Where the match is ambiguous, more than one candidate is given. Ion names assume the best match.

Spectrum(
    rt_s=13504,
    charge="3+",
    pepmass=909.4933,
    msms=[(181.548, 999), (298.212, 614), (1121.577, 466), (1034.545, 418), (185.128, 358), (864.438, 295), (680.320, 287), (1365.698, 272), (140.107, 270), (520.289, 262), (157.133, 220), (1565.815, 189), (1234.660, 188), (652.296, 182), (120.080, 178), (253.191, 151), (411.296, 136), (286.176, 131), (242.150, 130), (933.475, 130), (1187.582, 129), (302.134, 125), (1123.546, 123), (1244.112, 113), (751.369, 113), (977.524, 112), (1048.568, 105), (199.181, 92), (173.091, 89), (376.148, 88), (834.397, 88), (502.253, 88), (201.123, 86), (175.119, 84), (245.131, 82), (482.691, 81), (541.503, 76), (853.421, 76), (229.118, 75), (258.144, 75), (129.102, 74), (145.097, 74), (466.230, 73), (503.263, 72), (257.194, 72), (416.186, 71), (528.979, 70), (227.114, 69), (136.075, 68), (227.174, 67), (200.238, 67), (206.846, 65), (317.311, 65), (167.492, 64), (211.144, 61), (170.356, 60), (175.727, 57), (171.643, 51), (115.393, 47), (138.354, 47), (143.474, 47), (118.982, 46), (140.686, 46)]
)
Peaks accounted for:
m/z 175.119: y1 +R
m/z 520.289: y4 +PTF
m/z 680.320: y5 +C(cam)
m/z 864.438: y6 +K(prop)
m/z 977.524: y7 +I
m/z 1034.545: y8 +G
m/z 1121.577: y9 +S
m/z 1234.660: y10 +L
m/z 1365.698: y11 +M
m/z 1565.815: y13 +TV
m/z 185.128: b2 +AL
m/z 298.212: b3 +L
m/z 411.296: b4 +L
m/z 503.263: y4-NH3
m/z 157.133: a2
m/z 199.181: internal LL-CO
m/z 201.123: internal VT
m/z 211.144: internal LP
m/z 227.174: internal LL
m/z 245.131: internal ML
m/z 258.144: internal LSG
m/z 376.148: internal PDY
m/z 652.296: internal PDYYL
m/z 751.369: internal PDYYLV
m/z 120.080: Imm-F
m/z 136.075: Imm-Y
Leading candidate: ALLLPDYYLVTVMLSGIK(prop)C(cam)PTFR
Match probability: 0.90
Alternative assignments: none close
Molecular formula: C128H204N28O33S2
Calculated mass: 2725.4587 Da
Mass error: -0.2 ppm
Matched intensity: 55%
Protein: Staphylococcal nuclease domain-containing protein 1 (SND1, Q7KZF4)
Location: 210-232

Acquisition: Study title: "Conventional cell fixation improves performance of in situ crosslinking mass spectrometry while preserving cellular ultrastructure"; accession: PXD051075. The study's record names Escherichia coli and Homo sapiens. Conditions of this sample: strain: A549; material: cells; treatment: no fixation; dose: 1 mM labeling reagent; time: 30 min labeling; medium: Ham's F-12K with 10% FBS. Protease used: trypsin. Precursors were fragmented using HCD; instrument: Orbitrap Eclipse.